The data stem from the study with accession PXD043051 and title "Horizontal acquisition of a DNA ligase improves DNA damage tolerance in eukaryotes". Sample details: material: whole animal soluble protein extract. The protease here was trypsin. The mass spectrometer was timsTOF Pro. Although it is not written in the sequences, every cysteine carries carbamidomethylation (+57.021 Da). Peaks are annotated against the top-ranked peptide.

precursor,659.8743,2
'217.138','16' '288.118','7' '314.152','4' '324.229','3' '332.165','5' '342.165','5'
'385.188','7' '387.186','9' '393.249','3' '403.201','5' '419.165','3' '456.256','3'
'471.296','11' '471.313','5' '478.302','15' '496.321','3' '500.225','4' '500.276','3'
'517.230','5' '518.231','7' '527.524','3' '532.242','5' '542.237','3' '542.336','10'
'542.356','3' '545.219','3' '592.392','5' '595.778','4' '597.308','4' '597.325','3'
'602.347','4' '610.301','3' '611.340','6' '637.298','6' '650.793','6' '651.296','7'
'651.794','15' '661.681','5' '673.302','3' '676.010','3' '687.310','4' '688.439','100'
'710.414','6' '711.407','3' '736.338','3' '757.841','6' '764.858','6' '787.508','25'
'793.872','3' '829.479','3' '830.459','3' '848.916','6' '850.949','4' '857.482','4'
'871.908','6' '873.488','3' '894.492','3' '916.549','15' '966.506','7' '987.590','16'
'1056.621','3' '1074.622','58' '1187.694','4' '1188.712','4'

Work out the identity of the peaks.
478.30,y4
688.44,y6
787.51,y7
916.55,y8
987.59,y9
1074.62,y10
1187.69,y11
332.17,b3
403.20,b4
532.24,b5
1056.62,y10-H2O
314.15,b3-H2O
385.19,b4-H2O
217.14,a2
288.12,internal SAE
324.23,internal PIL
387.19,internal SAEV
471.30,internal PILF
542.34,internal PILFA

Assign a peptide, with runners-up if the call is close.
MISAEVPILFAK
How sure: 99%

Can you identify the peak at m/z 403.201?
The ion b4 accounts for m/z 403.201: the first 4 residues (MISA), charge 1+.

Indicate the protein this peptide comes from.
Nuclear transcription factor Y subunit gamma (EDS130_LOCUS27935, A0A814CQI0, Adineta ricciae), residues 63 to 74; the same sequence is also encoded elsewhere (other genes: 13).

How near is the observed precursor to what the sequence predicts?
Referenced to the computed m/z of 659.8756, the error is -2.0 ppm.